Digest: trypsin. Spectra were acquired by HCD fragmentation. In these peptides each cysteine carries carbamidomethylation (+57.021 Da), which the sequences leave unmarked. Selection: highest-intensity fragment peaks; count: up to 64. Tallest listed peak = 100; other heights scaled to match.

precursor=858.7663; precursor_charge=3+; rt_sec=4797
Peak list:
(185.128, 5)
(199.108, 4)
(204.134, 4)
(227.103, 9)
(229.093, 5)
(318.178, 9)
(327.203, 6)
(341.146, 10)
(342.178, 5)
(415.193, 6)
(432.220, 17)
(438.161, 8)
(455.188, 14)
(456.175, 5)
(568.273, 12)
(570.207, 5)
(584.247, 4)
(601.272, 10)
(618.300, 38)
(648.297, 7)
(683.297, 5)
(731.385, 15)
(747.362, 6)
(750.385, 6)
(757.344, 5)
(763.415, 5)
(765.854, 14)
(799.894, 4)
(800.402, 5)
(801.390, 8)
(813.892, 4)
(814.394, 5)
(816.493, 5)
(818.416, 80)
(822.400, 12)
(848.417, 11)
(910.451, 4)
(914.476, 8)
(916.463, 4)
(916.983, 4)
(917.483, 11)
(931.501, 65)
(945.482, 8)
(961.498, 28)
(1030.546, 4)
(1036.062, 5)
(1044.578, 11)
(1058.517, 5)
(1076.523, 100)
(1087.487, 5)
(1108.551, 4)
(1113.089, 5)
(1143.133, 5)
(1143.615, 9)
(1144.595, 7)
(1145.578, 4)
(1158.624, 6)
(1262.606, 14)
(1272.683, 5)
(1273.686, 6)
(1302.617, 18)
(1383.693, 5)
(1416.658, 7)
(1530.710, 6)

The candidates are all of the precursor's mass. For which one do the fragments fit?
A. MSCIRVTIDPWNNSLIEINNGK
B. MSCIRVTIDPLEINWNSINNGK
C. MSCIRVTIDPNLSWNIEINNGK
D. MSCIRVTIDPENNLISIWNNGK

The peptide is MSCIRVTIDPENNLISIWNNGK (D). b and y ions matched in the spectrum: 9 for A, 9 for B, 9 for C and 21 for D.

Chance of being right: 0.99
Matched peaks:
| m/z | ion |
|---|---|
| 199.108 | int(PE-CO) |
| 204.134 | y2 |
| 227.103 | int(PE) |
| 229.093 | int(NN) |
| 318.178 | y3 |
| 341.146 | int(PEN) |
| 342.178 | int(NNL) |
| 415.193 | y4-NH3 |
| 432.220 | y4 |
| 455.188 | int(PENN) |
| 456.175 | int(DPEN) |
| 568.273 | int(PENNL) |
| 601.272 | y5-NH3 |
| 618.300 | y5 |
| 648.297 | b5 |
| 731.385 | y6 |
| 747.362 | b6 |
| 757.344 | b13-NH3^2 |
| 765.854 | b13^2 |
| 800.402 | y7-H2O |
| 801.390 | y7-NH3 |
| 813.892 | b14-NH3^2 |
| 814.394 | b14-NH3^2 iso1 |
| 818.416 | y7 |
| 822.400 | b14^2 |
| 848.417 | b7 |
| 914.476 | y16^2 |
| 931.501 | y8 |
| 961.498 | b8 |
| 1044.578 | y9 |
| 1058.517 | b9-H2O |
| 1076.523 | b9 |
| 1158.624 | y10 |
| 1272.683 | y11 |
| 1273.686 | y11 iso1 |
| 1302.617 | b11 |
| 1383.693 | y12-H2O |
| 1416.658 | b12 |
| 1530.710 | b13 |